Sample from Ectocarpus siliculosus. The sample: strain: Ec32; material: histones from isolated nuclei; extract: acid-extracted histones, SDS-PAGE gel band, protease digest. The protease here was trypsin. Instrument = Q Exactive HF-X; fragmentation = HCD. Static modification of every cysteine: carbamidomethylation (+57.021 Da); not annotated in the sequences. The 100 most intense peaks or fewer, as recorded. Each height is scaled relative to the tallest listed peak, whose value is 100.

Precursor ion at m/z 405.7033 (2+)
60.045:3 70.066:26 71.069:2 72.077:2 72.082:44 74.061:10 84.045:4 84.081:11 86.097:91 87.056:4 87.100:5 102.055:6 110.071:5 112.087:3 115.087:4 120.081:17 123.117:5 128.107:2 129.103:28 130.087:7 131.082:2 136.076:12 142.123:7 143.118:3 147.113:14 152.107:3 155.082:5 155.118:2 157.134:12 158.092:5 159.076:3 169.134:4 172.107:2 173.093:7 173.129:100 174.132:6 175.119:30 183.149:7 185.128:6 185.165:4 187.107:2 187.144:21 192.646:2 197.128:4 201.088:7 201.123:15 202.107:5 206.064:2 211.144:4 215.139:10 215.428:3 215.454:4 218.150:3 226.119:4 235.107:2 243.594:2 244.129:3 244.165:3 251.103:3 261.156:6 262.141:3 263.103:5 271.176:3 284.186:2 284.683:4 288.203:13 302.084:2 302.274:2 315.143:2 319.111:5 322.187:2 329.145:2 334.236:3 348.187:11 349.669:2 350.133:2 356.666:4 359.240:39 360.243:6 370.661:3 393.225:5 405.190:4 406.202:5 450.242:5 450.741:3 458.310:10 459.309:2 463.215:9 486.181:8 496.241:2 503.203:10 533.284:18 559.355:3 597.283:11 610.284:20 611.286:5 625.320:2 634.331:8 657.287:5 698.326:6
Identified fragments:
| m/z | ion |
|---|---|
| 147.11 | y1 |
| 261.16 | y2 |
| 610.28 | y5 |
| 201.12 | b2 |
| 348.19 | b3 |
| 463.22 | b4 |
| 129.10 | y1-H2O |
| 130.09 | y1-NH3 |
| 244.13 | y2-NH3 |
| 60.05 | a1 |
| 173.13 | a2 |
| 350.13 | internal-FDS |
| 84.08 | imm(K-NH3) |
| 86.10 | imm(L/I) |
| 87.06 | imm(N) |
| 120.08 | imm(F) |
| 87.10 | imm(L/I) M+1 |
| 174.13 | a2 M+1 |
| 611.29 | y5 M+1 |
Sequence: SLFDSNK (strong)
PTMs: none
Chemical formula: C35H55N9O13
Calculated monoisotopic mass: 809.3919 Da
Backbone bonds with an ion: 5 of 6
From protein: EF-hand domain-containing protein (Esi_0112_0084, D8LD19)
Residues: 163-169
Neutral mass: 809.392 Da
Order not fixed by the main ion series: S1-L2